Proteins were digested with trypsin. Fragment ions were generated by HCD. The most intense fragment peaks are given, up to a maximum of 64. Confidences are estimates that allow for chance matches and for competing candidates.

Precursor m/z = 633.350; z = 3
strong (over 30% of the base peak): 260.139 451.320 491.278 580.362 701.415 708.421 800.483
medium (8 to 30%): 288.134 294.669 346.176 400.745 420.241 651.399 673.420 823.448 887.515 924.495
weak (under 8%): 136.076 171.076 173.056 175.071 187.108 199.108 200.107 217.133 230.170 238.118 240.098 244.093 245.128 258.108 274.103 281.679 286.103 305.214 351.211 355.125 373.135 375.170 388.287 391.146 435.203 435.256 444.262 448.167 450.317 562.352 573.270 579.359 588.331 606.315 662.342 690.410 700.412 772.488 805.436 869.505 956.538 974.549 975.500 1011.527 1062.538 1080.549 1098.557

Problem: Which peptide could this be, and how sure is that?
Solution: [TMTpro]-DAPIVSSTDGAEK[TMTpro]
Probability correct: 0.99

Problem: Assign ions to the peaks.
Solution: 173.06: DG internal, 175.07: SS internal, 187.11: VS internal, 240.10: GAE-H2O internal, 244.09: DGA internal, 258.11: GAE internal, 274.10: TDG internal, 281.68: y2-H2O^2+, 305.21: cleaved tag, 373.14: DGAE internal, 391.15: SSTD internal, 420.24: b1, 451.32: y1, 491.28: b2, 562.35: y2-H2O, 580.36: y2, 588.33: b3, 651.40: y3, 673.42: a4, 690.41: y4-H2O, 701.42: b4, 708.42: y4, 772.49: a5, 800.48: b5, 805.44: y5-H2O, 823.45: y5, 869.51: b6-H2O, 887.52: b6, 924.50: y6, 956.54: b7-H2O, 974.55: b7, 1011.53: y7, 1080.55: y8-H2O, 1098.56: y8